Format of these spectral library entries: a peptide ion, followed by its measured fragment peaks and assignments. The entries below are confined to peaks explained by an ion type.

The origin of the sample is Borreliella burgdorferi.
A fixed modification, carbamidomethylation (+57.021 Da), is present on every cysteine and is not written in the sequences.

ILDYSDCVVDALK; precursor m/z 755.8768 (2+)
129.102 / 876 "y1-H2O"
130.086 / 154 "y1-NH3"
136.076 / 663 "imm Y"
147.113 / 384 "y1"
187.072 / 80 "internal DA"
199.181 / 999 "a2"
201.124 / 142 "internal LD-CO"
227.175 / 352 "b2"
229.118 / 104 "internal LD"
251.103 / 230 "internal YS"
260.197 / 158 "y2"
279.098 / 109 "internal DY"
300.156 / 104 "internal DAL"
331.235 / 207 "y3"
342.203 / 423 "b3"
363.096 / 95 "internal SDC"
366.129 / 74 "internal DYS"
446.262 / 333 "y4"
462.168 / 128 "internal SDCV"
545.330 / 299 "y5"
804.431 / 175 "y7"
919.456 / 294 "y8"
1006.489 / 803 "y9"
1169.552 / 407 "y10"
1267.553 / 81 "y11-NH3"
1284.579 / 938 "y11"
1397.658 / 263 "y12"
Certainty: confident, 99%